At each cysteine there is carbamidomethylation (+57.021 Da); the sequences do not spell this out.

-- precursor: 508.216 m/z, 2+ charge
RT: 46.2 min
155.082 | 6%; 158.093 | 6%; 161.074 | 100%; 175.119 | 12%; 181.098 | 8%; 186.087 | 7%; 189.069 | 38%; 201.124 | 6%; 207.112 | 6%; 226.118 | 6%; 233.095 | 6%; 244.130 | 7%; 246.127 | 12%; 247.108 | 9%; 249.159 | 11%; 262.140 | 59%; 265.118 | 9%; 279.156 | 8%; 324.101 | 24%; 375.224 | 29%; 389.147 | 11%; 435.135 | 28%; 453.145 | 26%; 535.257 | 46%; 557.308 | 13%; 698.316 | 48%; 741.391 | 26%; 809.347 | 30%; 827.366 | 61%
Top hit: GMEYCIDK
Probability: 0.99
Alternatives: nothing close
Formula: C42H66N10O15S2; Monoisotopic mass: 1014.4151 Da; Explained intensity: 77%; Backbone bonds with an ion: 5 of 7; Residues the ladder does not order: G1-M2, D7-K8
Matched peaks:
| m/z | ion |
|---|---|
| 262.140 | y2 |
| 375.224 | y3 |
| 535.257 | y4 |
| 698.316 | y5 |
| 827.366 | y6 |
| 189.069 | b2 |
| 244.130 | y2-H2O |
| 809.347 | y6-H2O |
| 161.074 | a2 |
| 324.101 | internal YC |
| 389.147 | internal CID |
| 435.135 | internal EYC-H2O |
| 453.145 | internal EYC |

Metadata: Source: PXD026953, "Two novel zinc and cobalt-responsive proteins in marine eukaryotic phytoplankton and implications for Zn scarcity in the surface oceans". Sample details: organism: Thalassiosira pseudonana; strain: CCMP1335; material: whole cells; treatment: cobalt added (no zinc); time: log phase; medium: EDTA-buffered trace metal seawater medium. Protease: trypsin. Instrument | Q Exactive.